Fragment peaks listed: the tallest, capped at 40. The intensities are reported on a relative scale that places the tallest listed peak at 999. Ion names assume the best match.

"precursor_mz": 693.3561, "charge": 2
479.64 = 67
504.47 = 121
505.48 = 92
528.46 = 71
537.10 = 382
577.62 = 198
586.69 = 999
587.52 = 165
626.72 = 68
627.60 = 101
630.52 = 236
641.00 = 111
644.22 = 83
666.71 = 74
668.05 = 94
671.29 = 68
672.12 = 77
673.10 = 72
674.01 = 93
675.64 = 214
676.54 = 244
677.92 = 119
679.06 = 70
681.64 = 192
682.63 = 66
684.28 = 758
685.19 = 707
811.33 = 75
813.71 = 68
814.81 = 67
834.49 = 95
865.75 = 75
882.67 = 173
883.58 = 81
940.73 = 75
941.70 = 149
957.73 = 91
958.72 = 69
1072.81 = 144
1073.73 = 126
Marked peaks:
504.47	y4+
676.54	y6+
813.71	y7+
957.73	y9+
479.64	y9++
1072.81	y10+
537.10	y10++
586.69	y11++
644.22	y12++
940.73	y9-NH3+
577.62	y11-H2O++
882.67	b9+ or y8-H2O+
684.28	parent-H2O++
958.72	y9+ 13C
Assignment: VDVN(+0.98)GSHTAPLFK (confidence 75%); else anything else (confidence 25%)
Observed mass: 1384.698 Da

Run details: Sampled organism(s): Selaginella moellendorffii. Sample details: run type: fraction series; material: green tissue; extract: native protein extract, size exclusion chromatography; fraction: SEC fraction 26. Enzyme: trypsin. Recorded on Orbitrap Fusion Lumos. MS2 resolution: low (0.5 m/z tolerance).